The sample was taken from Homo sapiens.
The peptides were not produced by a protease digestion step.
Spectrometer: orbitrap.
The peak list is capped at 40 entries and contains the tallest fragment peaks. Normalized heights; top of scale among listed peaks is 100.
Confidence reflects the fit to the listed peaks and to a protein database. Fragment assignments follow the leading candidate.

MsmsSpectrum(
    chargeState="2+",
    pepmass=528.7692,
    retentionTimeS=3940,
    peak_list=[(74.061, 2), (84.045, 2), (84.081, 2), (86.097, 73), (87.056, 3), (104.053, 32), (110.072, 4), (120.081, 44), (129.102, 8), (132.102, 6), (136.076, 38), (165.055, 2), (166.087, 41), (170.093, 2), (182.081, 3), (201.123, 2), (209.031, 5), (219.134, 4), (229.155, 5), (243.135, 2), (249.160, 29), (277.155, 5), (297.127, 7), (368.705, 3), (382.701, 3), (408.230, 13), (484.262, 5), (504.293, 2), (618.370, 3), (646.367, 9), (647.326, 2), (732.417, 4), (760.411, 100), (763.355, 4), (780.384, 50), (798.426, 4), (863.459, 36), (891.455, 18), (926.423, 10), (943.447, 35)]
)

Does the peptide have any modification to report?
No, none to report.

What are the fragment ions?
| m/z | ion |
|---|---|
| 760.411 | b7 |
| 86.097 | imm(L/I) |
| 780.384 | y7 |
| 120.081 | imm(F) |
| 166.087 | y1 |
| 136.076 | imm(Y) |
| 863.459 | a8 |
| 943.447 | y8 |
| 104.053 | imm(M) |
| 249.160 | a2 |
| 891.455 | b8 |
| 926.423 | y8-NH3 |
| 646.367 | b6 |
| 297.127 | y2 |
| 277.155 | b2 |
| 732.417 | a7 |
| 763.355 | y7-NH3 |
| 618.370 | a6 |
| 87.056 | imm(N) |
| 504.293 | b4 |

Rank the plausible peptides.
IYARAANMF
ID confidence: 0.99

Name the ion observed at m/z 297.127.
The peak at m/z 297.127 is y2: the last 2 residues (MF), charge 1+.

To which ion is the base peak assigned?
The signal at m/z 760.411 corresponds to b7, namely the first 7 residues (IYARAAN), charge 1+.